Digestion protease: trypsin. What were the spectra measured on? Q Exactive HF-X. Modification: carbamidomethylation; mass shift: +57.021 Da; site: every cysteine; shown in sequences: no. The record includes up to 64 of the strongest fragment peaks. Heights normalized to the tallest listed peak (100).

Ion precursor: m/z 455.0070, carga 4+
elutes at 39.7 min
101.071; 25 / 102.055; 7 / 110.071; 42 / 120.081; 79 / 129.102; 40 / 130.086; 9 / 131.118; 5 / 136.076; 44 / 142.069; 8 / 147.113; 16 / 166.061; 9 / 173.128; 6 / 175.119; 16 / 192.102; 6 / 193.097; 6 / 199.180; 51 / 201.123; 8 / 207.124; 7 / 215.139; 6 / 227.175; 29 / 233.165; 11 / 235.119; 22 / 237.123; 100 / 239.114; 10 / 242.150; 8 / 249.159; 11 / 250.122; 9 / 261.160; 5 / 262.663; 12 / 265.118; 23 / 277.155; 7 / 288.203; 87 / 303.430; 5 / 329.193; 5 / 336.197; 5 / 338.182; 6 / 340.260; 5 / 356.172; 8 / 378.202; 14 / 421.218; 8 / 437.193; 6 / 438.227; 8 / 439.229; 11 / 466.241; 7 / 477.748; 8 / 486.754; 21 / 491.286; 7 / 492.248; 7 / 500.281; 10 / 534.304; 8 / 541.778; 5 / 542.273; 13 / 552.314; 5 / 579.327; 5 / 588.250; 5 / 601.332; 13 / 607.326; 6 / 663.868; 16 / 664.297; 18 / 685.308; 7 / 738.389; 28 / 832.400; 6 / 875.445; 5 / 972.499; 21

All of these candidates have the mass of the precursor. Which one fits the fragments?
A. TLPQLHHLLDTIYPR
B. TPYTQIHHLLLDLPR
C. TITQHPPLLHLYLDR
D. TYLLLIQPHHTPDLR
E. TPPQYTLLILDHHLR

Chosen: D (TYLLLIQPHHTPDLR).

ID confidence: confident
Annotation: 101.071 immonium Q, 110.071 immonium H, 136.076 immonium Y, 175.119 y1, 199.180 LL-CO internal, 207.124 PH-CO internal, 227.175 LL internal, 235.119 PH internal, 237.123 a2, 239.114 HT internal, 242.150 IQ internal, 249.159 YL-CO internal, 265.118 b2, 277.155 YL internal, 288.203 y2, 340.260 LLL internal, 378.202 b3, 438.227 y7++, 477.748 y8-H2O++, 486.754 y8++, 491.286 b4, 500.281 y4, 541.778 y9-H2O++, 542.273 y9-NH3++, 601.332 y5, 607.326 y10++, 663.868 y11++, 685.308 PHHTPD internal, 738.389 y6, 875.445 y7, 972.499 y8